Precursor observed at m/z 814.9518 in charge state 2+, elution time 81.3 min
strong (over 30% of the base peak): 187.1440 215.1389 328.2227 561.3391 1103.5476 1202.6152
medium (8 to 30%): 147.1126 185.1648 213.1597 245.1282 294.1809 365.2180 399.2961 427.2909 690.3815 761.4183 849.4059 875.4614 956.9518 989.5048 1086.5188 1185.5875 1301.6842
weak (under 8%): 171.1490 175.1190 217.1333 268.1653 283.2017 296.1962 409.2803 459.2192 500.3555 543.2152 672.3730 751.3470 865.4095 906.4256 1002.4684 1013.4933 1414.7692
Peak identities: 215.1389 [b2+], 328.2227 [b3+], 561.3391 [y5+], 1202.6152 [y11+], 1103.5476 [y10+], 187.1440 [a2+], 427.2909 [b4+], 365.2180 [y3+], 1301.6842 [y12+], 213.1597 [internal-LV], 989.5048 [y9+], 294.1809 [y2+], 185.1648 [internal-LV-CO], 399.2961 [a4+], 875.4614 [y8+], 690.3815 [y6+], 761.4183 [y7+], 1185.5875 [y11-NH3+], 147.1126 [y1+], 1086.5188 [y10-NH3+], 1414.7692 [y13+], 268.1653 [internal-PVA], 672.3730 [y6-H2O+], 409.2803 [b4-H2O+]
Plausible peptides:
1) TLLVVNNNAEPVAFK | 99%
Molecular formula: C74H121N19O22
Calculated mass: 1627.8934 Da
Bond coverage: 12 of 14
Source protein: Related to scs2-required for inositol metabolism (A0A0F7SRI1)
Protein positions: 24-38
Taxon: Phaffia rhodozyma
Neutral mass: 1627.889 Da

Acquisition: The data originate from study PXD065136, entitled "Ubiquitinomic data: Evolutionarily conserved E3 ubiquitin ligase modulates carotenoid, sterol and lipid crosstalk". Sample: Phaffia rhodozyma. Recorded for this sample: strain: CBS 6938; genotype: wild type; material: cells; time: 12 h culture; extract: K-ε-GG ubiquitin remnant peptide enrichment. Digestion protease: trypsin. MS instrument: Q Exactive HF-X | fragmentation: HCD.